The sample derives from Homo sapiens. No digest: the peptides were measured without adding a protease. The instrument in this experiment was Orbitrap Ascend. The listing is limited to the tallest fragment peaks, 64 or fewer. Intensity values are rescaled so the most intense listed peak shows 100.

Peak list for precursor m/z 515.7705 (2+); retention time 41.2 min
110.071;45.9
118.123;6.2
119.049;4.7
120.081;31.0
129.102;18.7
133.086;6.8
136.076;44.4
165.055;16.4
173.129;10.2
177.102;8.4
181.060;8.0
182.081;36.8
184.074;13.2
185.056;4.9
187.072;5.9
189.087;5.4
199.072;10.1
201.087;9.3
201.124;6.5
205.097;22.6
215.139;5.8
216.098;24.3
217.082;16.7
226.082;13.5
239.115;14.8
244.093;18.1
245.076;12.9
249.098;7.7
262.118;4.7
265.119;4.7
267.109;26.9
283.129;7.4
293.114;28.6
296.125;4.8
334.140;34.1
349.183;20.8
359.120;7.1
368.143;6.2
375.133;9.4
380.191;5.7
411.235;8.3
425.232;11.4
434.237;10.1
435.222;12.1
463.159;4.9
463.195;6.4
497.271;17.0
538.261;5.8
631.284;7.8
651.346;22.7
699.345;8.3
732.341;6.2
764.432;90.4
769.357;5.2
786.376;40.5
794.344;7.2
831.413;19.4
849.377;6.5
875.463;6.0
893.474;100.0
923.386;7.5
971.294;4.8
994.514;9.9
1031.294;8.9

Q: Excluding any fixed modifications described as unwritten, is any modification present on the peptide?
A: The answer is no.

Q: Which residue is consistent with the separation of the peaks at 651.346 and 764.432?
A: That is a gap of 113.086, so it matches leucine or isoleucine (L/I) (residue mass 113.084).

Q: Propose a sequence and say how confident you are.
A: HEILREAY (prob. 0.99)

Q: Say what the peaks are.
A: y1 (182.081); y4 (538.261); y5 (651.346); y6 (764.432); y7 (893.474); b2 (267.109); b3 (380.191); b7^2 (425.232); y7-H2O (875.463); b2-H2O (249.098); a2 (239.115); int(EA) (201.087); immonium H (110.071); immonium Y (136.076)

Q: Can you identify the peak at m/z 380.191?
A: Peak m/z 380.191 -> b3: the first 3 residues (HEI), charge 1+.

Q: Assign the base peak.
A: At m/z 893.474: y7, corresponding to the last 7 residues (EILREAY), charge 1+.

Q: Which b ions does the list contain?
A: b2, b3 and b7.